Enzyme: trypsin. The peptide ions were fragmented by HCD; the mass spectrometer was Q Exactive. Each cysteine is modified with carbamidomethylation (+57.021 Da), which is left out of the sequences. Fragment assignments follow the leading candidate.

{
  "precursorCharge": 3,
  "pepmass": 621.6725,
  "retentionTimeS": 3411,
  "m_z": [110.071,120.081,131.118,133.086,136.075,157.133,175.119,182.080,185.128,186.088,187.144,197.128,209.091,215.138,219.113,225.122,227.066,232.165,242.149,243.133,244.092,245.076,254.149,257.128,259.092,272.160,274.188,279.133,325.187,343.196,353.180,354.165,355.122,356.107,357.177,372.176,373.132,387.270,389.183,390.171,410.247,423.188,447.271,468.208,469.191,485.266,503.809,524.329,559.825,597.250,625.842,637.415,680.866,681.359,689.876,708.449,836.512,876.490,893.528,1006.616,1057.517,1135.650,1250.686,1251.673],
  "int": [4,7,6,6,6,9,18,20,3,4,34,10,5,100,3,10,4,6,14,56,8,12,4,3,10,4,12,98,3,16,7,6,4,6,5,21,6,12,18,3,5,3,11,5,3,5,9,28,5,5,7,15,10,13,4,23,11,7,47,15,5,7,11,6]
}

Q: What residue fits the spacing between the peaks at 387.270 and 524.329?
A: The interval measures 137.059 and matches histidine (H), residue mass 137.059.

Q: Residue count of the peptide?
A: Number of residues: 16.

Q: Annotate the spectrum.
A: 175.119 = y1 +R, 274.188 = y2 +V, 387.270 = y3 +I, 524.329 = y4 +H, 637.415 = y5 +L, 708.449 = y6 +A, 836.512 = y7 +Q, 893.528 = y8 +G, 447.271 = y8 2+, 1006.616 = y9 +L, 503.809 = y9 2+, 1135.650 = y10 +E, 1250.686 = y11 +D, 625.842 = y11 2+, 689.876 = y12 2+ +Q, 243.133 = b2 +LE, 372.176 = b3 +E, 485.266 = b4 +L, 410.247 = y7-NH3 2+, 559.825 = y10-NH3 2+, 680.866 = y12-H2O 2+, 681.359 = y12-NH3 2+, 225.122 = b2-H2O, 354.165 = b3-H2O, 215.138 = a2, 157.133 = int AL-CO, 185.128 = int AL, 186.088 = int GQ, 227.066 = int DE-H2O, 242.149 = int LQ, 244.092 = int QD, 245.076 = int DE, 259.092 = int EE, 355.122 = int QDE-H2O, 357.177 = int LQD, 373.132 = int QDE, 110.071 = H immonium

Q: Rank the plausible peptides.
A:
1. LEELQDELGQALHIVR (0.99)